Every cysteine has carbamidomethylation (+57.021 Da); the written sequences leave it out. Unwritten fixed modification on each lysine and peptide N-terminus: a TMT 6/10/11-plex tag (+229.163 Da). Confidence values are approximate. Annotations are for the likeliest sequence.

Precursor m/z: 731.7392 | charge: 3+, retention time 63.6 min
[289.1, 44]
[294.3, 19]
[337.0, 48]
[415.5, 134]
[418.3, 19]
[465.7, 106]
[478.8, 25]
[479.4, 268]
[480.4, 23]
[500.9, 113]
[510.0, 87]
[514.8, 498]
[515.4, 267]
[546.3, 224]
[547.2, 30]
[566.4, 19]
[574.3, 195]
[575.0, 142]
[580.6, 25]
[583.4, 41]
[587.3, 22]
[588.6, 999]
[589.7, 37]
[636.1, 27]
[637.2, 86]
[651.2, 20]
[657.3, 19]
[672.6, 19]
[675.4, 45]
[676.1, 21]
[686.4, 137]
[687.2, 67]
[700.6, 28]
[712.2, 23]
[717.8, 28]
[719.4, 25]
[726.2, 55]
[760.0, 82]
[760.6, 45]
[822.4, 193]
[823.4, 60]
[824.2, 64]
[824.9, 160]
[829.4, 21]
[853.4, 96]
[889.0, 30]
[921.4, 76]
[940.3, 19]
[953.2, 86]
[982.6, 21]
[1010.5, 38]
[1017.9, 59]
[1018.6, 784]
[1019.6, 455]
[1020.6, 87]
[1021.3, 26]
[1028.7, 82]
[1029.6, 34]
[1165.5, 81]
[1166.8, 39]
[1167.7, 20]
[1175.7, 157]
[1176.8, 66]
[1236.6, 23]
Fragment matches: 588.6 -> b6^2 | 1018.6 -> y10 | 514.8 -> b5^2 | 1019.6 -> y10+i | 479.4 -> b4^2 | 546.3 -> y6 | 574.3 -> y11-18^2 | 822.4 -> y8 | 824.9 -> b10^2 | 1175.7 -> b6 | 686.4 -> b8^2 | 415.5 -> b3^2 | 500.9 -> y10-18^2 | 853.4 -> b11^2 | 510.0 -> y10^2 | 637.2 -> b7^2 | 953.2 -> b13^2 | 760.0 -> b9^2 | 1028.7 -> b5 | 1165.5 -> y11 | 921.4 -> y9 | 1176.8 -> b6+i | 823.4 -> y8+i | 675.4 -> y7 | 289.1 -> y3 | 583.4 -> y11^2 | 1029.6 -> b5+i | 547.2 -> y6+i | 700.6 -> b2 | 1236.6 -> y12 | 587.3 -> b1 | 418.3 -> y4
ID: KIEQAFPVFEGAEGGR
Certainty: 99%
PTMs: only the fixed ones
Molecular formula: C94[13C]8H159N23[15N]2O28
Calculated mass: 2192.1995 Da
Precursor mass error: -1.7 ppm
Matched intensity: 78%
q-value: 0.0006
Protein: Gag protein (gag, Q7TQ39)
Protein positions: 231-246
Measured neutral mass: 2192.196 Da

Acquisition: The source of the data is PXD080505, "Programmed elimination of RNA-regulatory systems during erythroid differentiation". The study's record names Homo sapiens and Mus musculus. The enzyme used for digestion was trypsin. Fragmentation was done with CID. Fragment m/z values are accurate only to about 0.5.